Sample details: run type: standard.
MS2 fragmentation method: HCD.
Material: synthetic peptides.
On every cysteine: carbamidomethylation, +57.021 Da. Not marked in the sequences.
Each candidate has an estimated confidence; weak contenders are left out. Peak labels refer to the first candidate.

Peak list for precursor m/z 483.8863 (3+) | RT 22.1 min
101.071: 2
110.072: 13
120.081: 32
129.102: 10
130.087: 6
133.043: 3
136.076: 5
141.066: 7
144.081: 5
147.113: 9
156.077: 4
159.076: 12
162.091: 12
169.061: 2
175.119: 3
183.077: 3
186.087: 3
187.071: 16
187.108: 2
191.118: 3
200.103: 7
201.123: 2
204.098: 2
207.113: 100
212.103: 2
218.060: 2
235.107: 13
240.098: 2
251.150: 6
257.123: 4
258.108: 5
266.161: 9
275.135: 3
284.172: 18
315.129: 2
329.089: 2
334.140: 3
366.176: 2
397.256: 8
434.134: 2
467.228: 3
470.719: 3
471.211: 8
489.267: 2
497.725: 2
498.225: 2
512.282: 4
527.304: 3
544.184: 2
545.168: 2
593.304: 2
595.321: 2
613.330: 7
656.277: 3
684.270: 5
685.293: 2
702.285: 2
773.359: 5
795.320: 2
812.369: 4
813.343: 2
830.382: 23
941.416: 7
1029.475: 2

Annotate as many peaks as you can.
147.113 (y1 +K) | 284.172 (y2 +H) | 397.256 (y3 +L) | 512.282 (y4 +D) | 613.330 (y5 +T) | 773.359 (y6 +C) | 830.382 (y7 +G) | 1029.475 (y9 +AQ) | 235.107 (b2 +SF) | 129.102 (y1-H2O) | 130.087 (y1-NH3) | 266.161 (y2-H2O) | 595.321 (y5-H2O) | 812.369 (y7-H2O) | 941.416 (y8-NH3) | 470.719 (y8-H2O²⁺) | 471.211 (y8-NH3²⁺) | 207.113 (a2) | 159.076 (internal AD-CO) | 186.087 (internal QG) | 187.071 (internal AD) | 200.103 (internal AQ) | 218.060 (internal GC) | 251.150 (internal LH) | 257.123 (internal AQG) | 258.108 (internal ADA) | 315.129 (internal DAQ) | 334.140 (internal FAD) | 366.176 (internal DLH) | 434.134 (internal GCTD) | 467.228 (internal TDLH) | 101.071 (immonium Q) | 110.072 (immonium H) | 120.081 (immonium F) | 133.043 (immonium C(cam))

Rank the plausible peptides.
SFADAQGCTDLHK
Certainty: 0.99

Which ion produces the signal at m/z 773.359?
The peak at m/z 773.359 belongs to y6, i.e. the last 6 residues (CTDLHK), charge 1+.